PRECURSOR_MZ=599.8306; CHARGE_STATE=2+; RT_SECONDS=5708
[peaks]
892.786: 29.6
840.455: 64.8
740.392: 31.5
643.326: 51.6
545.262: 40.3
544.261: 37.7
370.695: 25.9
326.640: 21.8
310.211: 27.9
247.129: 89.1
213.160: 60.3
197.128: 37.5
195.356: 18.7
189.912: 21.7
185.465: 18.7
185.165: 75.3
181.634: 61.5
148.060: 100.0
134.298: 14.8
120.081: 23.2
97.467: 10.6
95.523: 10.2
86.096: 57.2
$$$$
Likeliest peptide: VLESDVPVLVE, probability 0.99
Formula: C54H91N11O19 | Theoretical neutral mass: 1197.6493 Da | Precursor mass error: -2.2 ppm | Matched intensity: 61% | Cleavages seen: 6 of 10 | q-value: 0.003 | Neutral mass: 1197.647 Da
Matched peaks: 148.06 = y_1, 247.13 = y_2, 185.17 = a_2, 213.16 = b_2, 86.10 = imm(L/I), 643.33 = b_6, 544.26 = b_5, 197.13 = int VP, 740.39 = b_7, 310.21 = int PVL

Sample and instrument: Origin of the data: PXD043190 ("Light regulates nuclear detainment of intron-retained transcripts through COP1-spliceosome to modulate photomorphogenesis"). The sample was obtained from Arabidopsis thaliana. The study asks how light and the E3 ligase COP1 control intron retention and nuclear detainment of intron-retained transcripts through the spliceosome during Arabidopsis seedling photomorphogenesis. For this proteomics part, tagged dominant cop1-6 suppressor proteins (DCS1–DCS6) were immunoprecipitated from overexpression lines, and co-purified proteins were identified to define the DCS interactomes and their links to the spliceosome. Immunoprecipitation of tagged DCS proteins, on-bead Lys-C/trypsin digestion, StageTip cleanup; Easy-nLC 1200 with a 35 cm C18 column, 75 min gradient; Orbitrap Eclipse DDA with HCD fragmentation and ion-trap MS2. Experimental condition: genotype: DCS1 overexpression (YFP tag); treatment: immunoprecipitation bait DCS1 (YFP tag). Proteins were digested with trypsin. MS/MS fragmentation: HCD.